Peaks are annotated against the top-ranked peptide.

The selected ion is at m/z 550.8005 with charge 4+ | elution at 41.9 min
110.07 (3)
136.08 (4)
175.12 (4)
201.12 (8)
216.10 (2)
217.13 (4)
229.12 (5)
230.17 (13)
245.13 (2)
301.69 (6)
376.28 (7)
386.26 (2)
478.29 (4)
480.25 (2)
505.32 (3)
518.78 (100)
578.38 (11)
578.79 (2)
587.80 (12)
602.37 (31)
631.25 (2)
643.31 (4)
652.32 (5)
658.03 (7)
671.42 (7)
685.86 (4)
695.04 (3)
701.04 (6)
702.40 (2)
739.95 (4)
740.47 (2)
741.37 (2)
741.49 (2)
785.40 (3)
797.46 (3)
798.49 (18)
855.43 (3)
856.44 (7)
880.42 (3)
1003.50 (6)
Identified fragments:
602.37  y3
798.49  y5
230.17  whole tag
578.38  y6++
201.12  a2
671.42  y7++
376.28  y1
658.03  y12+++
301.69  y3++
701.04  y13+++
229.12  b2
739.95  y8++
136.08  imm Y
505.32  y2
797.46  y9++
110.07  imm H
741.37  b10-H2O++
Possible sequences:
1) VETNYDHWK(tmt)PVPEK(tmt): almost certain
Modifications: a TMT 6/10/11-plex tag on K9 and a TMT 6/10/11-plex tag on K14; Chemical formula: C96[13C]8H156N22[15N]2O28; Calculated monoisotopic mass: 2199.1730 Da; Explained intensity: 43%; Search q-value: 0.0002; Protein's organism: Felis catus; Precursor neutral mass: 2199.173 Da

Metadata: Source organism: Felis catus. Conditions of this sample: material: kidney medulla. The protein sample was treated with trypsin for digestion. The mass spectrometer was Orbitrap Fusion Lumos.